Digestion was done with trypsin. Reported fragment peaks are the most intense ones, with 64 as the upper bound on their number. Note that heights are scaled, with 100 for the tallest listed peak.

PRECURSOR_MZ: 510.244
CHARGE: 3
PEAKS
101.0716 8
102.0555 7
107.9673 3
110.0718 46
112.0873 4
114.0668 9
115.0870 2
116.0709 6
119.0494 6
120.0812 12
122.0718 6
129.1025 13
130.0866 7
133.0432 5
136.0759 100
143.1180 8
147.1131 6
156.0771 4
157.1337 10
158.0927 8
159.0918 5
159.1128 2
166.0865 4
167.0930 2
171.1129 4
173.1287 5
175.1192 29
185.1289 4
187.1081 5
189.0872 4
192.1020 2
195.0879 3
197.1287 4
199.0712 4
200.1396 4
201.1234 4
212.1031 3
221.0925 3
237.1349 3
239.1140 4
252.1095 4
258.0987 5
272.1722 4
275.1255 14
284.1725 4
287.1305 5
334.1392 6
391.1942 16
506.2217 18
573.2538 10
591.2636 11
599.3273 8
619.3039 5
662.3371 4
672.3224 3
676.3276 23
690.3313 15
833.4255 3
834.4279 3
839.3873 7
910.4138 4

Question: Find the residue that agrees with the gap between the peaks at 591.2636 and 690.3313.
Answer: Measured gap 99.0677 versus residue mass 99.0684: a match to valine (V).

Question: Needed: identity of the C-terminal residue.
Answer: Arginine, symbol R.

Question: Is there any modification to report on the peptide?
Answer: No modifications to list.

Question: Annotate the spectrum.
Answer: imm H 110.0718, imm R-NH3 112.0873, imm Y 136.0759, int GI-CO 143.1180, y1-NH3 158.0927, int HG-CO 167.0930, int GI 171.1129, y1 175.1192, int HG 195.0879, int YG 221.0925, b2 275.1255, b6-H2O^2 287.1305, y3 391.1942, y4 506.2217, b6-H2O 573.2538, b6 591.2636, y5 619.3039, a7 662.3371, b7-H2O 672.3224, y6 676.3276, b7 690.3313, y7 839.3873, b9 910.4138

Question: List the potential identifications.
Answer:
1. HHGTTGVYGIDTDR (prob. 99%)

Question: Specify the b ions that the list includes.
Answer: b2, b6, b7 and b9.

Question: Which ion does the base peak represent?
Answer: At m/z 136.0759 the ion is imm Y, which denotes the immonium ion of tyrosine.

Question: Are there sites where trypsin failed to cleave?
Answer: None present.